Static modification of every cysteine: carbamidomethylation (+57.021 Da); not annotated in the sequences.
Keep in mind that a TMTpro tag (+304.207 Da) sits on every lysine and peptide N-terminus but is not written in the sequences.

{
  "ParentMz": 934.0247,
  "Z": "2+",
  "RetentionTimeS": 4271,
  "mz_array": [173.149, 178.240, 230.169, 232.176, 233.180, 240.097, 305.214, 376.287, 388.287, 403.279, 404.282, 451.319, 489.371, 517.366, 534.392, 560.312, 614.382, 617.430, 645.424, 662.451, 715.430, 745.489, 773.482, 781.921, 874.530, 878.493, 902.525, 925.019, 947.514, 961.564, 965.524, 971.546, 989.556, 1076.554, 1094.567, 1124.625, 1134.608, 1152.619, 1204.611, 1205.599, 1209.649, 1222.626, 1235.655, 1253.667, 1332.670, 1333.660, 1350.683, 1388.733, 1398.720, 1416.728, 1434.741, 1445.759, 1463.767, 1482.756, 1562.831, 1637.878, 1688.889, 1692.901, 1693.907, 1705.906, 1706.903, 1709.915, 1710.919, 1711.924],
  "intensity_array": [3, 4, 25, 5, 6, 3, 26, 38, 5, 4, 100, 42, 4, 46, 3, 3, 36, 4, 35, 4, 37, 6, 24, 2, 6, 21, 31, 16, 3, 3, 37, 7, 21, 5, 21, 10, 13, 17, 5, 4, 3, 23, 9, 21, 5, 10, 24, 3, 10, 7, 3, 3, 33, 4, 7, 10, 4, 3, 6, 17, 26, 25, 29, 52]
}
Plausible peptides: {"VIQQESYTYK": "high"}
Elemental formula: C73[13C]14H137N15[15N]4O25 | Precursor error: -1.9 ppm | Intensity explained: 75% | Cleavages seen: 9 of 9 | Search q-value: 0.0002 | Observed mass: 1866.035 Da
Ion assignments:
m/z 404.282: b1
m/z 517.366: b2
m/z 451.319: y1
m/z 376.287: a1
m/z 965.524: y5
m/z 715.430: y3
m/z 614.382: y2
m/z 645.424: b3
m/z 1463.767: y9
m/z 902.525: b5
m/z 305.214: tag ion
m/z 773.482: b4
m/z 1350.683: y8
m/z 1222.626: y7
m/z 1094.567: y6
m/z 1253.667: b8
m/z 989.556: b6
m/z 878.493: y4
m/z 1152.619: b7
m/z 925.019: precursor-H2O 2+
m/z 1134.608: b7-H2O
m/z 1333.660: y8-NH3
m/z 1398.720: b9-H2O
m/z 1124.625: a7
m/z 1235.655: b8-H2O
m/z 1416.728: b9
m/z 971.546: b6-H2O
m/z 745.489: a4
m/z 874.530: a5
m/z 1332.670: y8-H2O
m/z 1076.554: y6-H2O
m/z 1204.611: y7-H2O
m/z 617.430: a3
m/z 1205.599: y7-NH3
m/z 489.371: a2
m/z 947.514: y5-H2O
m/z 1445.759: y9-H2O
m/z 1388.733: a9
m/z 961.564: a6

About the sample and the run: The specimen is from Homo sapiens. The sample: strain: GSC456; material: glioblastoma stem cells; health: glioblastoma; fraction: 04. The digestion used trypsin. Fragmentation: HCD; instrument: Orbitrap Fusion Lumos.